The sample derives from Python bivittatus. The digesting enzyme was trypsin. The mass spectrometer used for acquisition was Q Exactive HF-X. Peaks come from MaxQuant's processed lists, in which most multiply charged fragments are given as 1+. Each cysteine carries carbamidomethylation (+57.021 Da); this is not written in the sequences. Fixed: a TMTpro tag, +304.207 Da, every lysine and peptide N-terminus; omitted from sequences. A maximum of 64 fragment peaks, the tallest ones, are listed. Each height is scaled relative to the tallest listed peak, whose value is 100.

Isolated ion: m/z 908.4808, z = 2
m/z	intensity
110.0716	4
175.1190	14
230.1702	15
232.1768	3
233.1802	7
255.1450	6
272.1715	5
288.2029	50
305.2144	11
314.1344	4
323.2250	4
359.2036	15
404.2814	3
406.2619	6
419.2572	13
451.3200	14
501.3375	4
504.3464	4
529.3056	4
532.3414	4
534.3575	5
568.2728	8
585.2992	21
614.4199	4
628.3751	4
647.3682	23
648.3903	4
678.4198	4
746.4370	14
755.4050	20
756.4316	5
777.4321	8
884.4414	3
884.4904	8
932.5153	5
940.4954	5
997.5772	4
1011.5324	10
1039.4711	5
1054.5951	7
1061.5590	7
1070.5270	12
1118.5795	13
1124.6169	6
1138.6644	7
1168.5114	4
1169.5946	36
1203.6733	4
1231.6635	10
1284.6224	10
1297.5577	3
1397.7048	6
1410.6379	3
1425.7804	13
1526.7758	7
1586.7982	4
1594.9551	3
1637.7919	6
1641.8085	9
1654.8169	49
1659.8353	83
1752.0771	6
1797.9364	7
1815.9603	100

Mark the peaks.
prec 1815.9603
y10 1169.5946
b3 647.3682
y5 585.2992
y7 755.4050
y3 359.2036
y1 175.1190
b4 746.4370
b1 419.2572
b7 1118.5795
y9 1070.5270
intact tag 305.2144
b8 1231.6635
y11 1284.6224
y5-NH3 568.2728
b11-H2O 1526.7758
b6 1061.5590
y2-NH3 255.1450
y12 1397.7048
b5 932.5153
y2 272.1715
b2 532.3414
a2 504.3464
int PES 314.1344
a8 1203.6733
y8 884.4414

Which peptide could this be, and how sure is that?
NIDVWEGIPESPR
Chance of being right: 0.99
Alternatives: none close

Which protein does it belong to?
Matrix metalloproteinase-14 (MMP14, A0A9F2WDJ4), residues 386 to 398.

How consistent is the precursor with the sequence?
The calculated m/z comes out at 908.4817, for an error of -0.9 ppm.